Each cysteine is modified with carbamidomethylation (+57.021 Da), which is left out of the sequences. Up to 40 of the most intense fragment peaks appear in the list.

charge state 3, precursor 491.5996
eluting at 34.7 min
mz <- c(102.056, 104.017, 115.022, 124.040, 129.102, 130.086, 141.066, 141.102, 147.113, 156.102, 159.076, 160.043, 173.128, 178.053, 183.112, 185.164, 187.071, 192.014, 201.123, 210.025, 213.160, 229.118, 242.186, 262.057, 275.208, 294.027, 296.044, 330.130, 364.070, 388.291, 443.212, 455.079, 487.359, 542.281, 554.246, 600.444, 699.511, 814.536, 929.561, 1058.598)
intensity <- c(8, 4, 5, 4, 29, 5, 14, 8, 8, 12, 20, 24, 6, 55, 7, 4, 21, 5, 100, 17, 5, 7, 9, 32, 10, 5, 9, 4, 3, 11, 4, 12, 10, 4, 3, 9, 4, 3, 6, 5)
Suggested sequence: DIGEEDDVLVLKK
Confidence: 99%
Other contenders: none found
Molecular formula: C64H109N15O24
Calculated monoisotopic mass: 1471.7770 Da
Bond coverage: 10 of 12
Precursor neutral mass: 1471.777 Da
Marked peaks:
imm. E	102.056
y1-H2O	129.102
y1-NH3	130.086
y1	147.113
a2	201.123
b2	229.118
y2	275.208
DDV internal	330.130
y3	388.291
DDVL internal	443.212
y4	487.359
y5	600.444
y6	699.511
y7	814.536
y8	929.561
y9	1058.598

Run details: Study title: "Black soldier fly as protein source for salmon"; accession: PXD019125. Material from Salmo salar was analysed. Sample details: material: skin mucus; time: 7 weeks of feeding. The enzyme used for digestion was trypsin. The spectra come from Q Exactive, and fragmentation was by HCD.